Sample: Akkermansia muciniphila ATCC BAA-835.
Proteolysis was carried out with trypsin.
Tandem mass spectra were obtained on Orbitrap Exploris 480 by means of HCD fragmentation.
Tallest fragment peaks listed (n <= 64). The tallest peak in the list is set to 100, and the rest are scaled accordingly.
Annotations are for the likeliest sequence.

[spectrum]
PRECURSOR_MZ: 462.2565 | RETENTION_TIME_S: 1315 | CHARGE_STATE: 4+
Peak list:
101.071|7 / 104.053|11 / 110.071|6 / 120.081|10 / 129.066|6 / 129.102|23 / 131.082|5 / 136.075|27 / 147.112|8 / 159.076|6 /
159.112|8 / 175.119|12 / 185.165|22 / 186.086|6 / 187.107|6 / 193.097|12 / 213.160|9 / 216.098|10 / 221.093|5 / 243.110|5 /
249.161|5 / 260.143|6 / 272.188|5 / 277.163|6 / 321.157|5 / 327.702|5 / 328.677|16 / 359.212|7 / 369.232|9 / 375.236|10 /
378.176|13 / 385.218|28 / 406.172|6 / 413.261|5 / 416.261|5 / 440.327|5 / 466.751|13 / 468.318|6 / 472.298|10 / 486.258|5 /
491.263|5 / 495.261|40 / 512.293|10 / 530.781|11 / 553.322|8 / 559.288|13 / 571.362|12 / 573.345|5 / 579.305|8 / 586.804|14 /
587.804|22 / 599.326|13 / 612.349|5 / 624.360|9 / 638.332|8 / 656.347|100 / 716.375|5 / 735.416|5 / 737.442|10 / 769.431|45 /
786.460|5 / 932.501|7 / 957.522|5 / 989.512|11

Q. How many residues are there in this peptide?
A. Its length is 18 residues.

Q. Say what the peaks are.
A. 101.071: internal GA-CO | 104.053: imm(M) | 110.071: imm(H) | 129.066: internal GA | 131.082: internal TG-CO | 136.075: imm(Y) | 159.076: internal TG | 175.119: y1 | 185.165: internal VL-CO | 186.086: internal GGA | 193.097: internal GY-CO | 213.160: internal VL | 216.098: internal TGG | 221.093: internal GY | 243.110: internal GGAG | 260.143: b2 | 327.702: b6-H2O^2+ | 328.677: y6^2+ | 359.212: b3 | 375.236: y3 | 385.218: y7^2+ | 466.751: y8^2+ | 472.298: b4 | 486.258: y9-H2O^2+ | 491.263: b15^3+ | 495.261: y9^2+ | 512.293: y4 | 530.781: y10^2+ | 559.288: y11^2+ | 571.362: b5 | 587.804: y12^2+ | 599.326: y5 | 638.332: y13^2+ | 656.347: y6 | 769.431: y7 | 786.460: b8 | 932.501: y8 | 989.512: y9

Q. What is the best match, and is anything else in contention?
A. MKVLVTGGAGYIGSHTVR
Probability correct: 99%